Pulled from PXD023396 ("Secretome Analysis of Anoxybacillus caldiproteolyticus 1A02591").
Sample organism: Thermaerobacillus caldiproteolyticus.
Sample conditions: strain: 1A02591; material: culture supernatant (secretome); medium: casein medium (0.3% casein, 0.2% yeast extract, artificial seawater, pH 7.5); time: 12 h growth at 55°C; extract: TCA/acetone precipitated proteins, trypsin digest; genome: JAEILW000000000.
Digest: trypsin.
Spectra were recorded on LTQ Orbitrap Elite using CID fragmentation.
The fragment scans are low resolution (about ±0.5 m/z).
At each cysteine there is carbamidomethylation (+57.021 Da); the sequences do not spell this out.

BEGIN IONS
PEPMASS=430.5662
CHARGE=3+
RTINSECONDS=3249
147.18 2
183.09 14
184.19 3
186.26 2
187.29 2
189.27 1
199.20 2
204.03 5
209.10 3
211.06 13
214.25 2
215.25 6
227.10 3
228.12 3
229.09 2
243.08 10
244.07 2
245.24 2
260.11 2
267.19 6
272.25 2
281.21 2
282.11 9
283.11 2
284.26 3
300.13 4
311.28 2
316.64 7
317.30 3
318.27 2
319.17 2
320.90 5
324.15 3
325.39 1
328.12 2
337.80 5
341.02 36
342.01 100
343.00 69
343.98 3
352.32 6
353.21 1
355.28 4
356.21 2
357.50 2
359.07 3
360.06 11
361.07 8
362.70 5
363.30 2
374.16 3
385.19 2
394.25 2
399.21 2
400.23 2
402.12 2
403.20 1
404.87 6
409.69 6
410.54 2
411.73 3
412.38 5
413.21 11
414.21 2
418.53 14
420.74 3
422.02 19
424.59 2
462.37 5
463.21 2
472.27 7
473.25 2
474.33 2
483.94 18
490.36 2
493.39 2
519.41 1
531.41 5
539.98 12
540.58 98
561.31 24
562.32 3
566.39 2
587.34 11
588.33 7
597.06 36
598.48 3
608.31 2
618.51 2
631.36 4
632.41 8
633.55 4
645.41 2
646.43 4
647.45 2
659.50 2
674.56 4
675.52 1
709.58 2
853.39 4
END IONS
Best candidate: PLLIEHDEAPR
Match confidence: 99%
Alternatives: none in contention
Modifications: none
Mass error: -0.6 ppm
Backbone bonds with an ion: 7 of 10
Source protein: acetyl-CoA C-acetyltransferase (HNR31_001210, A0A7V9Z5R7)
Precursor neutral mass: 1288.677 Da
Peptide ends: one end was not made by the enzyme
Peak identities: 183.09 (a2), 211.06 (b2), 324.15 (b3), 418.53 (y7-H2O++ or y7-NH3++), 472.27 (y4), 473.25 (y4 isotope), 483.94 (y8++), 540.58 (y9++), 566.39 (b5), 587.34 (y5), 597.06 (y10++), 853.39 (y7)